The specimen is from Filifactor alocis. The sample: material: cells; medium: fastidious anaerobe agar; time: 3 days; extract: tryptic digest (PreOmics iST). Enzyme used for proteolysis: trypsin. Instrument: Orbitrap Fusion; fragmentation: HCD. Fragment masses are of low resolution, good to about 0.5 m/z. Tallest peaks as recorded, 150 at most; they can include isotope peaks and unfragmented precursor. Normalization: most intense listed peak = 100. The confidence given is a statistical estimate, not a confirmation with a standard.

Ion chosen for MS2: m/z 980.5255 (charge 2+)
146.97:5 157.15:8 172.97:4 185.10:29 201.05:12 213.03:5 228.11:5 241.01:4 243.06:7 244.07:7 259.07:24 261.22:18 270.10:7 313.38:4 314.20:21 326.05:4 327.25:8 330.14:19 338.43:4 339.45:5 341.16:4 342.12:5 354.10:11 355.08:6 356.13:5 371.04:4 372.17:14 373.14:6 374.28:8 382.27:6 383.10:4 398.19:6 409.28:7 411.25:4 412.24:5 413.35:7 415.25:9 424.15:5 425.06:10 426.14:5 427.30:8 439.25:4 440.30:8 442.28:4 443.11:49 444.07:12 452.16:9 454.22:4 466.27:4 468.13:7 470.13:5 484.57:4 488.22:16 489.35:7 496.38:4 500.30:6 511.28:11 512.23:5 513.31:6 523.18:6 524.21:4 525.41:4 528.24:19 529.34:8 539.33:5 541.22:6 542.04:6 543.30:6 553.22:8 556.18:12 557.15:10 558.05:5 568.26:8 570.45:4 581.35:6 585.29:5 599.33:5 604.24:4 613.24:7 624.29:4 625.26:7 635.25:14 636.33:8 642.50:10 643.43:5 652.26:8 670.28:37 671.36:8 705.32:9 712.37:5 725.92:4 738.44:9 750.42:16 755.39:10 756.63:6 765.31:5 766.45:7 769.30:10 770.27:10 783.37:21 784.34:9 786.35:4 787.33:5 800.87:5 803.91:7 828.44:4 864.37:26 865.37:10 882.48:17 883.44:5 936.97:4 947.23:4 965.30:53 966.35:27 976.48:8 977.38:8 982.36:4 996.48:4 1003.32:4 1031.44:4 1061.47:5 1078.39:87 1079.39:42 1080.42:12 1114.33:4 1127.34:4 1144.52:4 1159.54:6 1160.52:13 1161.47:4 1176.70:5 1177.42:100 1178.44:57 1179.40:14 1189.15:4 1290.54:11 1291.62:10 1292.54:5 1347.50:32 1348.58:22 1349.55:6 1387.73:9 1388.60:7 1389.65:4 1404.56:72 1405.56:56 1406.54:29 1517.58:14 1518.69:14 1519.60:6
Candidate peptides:
- LAEELGGIVLTNDFNLNK | 0.99
Theoretical neutral mass: 1959.0313 Da
Precursor mass error: +2.6 ppm
Matched intensity: 63%
Species: Filifactor alocis
Precursor neutral mass: 1959.036 Da
Order not fixed by the main ion series: L1-A2
Peak annotations:
  146.97 y1
  157.15 a2
  185.10 b2
  243.06 y2-H2O
  244.07 y2-NH3
  261.22 y2
  314.20 b3
  374.28 y3
  415.25 a4
  425.06 b4-H2O
  443.11 b4
  444.07 b4 M+1
  488.22 y4
  489.35 y4 M+1
  528.24 a5
  556.18 b5
  585.29 a6
  613.24 b6
  635.25 y5
  652.26 b7-H2O
  670.28 b7
  671.36 b7 M+1
  750.42 y6
  755.39 a8
  765.31 b8-H2O
  783.37 b8
  784.34 b8 M+1
  864.37 y7
  865.37 y7 M+1
  882.48 b9
  883.44 b9 M+1
  965.30 y8
  966.35 y8 M+1
  1061.47 y9-NH3
  1078.39 y9
  1079.39 y9 M+1
  1159.54 y10-H2O
  1160.52 y10-NH3
  1161.47 y10-NH3 M+1
  1177.42 y10
  1178.44 y10 M+1
  1290.54 y11
  1291.62 y11 M+1
  1347.50 y12
  1348.58 y12 M+1
  1387.73 y13-NH3
  1388.60 y13-NH3 M+1
  1404.56 y13
  1405.56 y13 M+1
  1517.58 y14
  1518.69 y14 M+1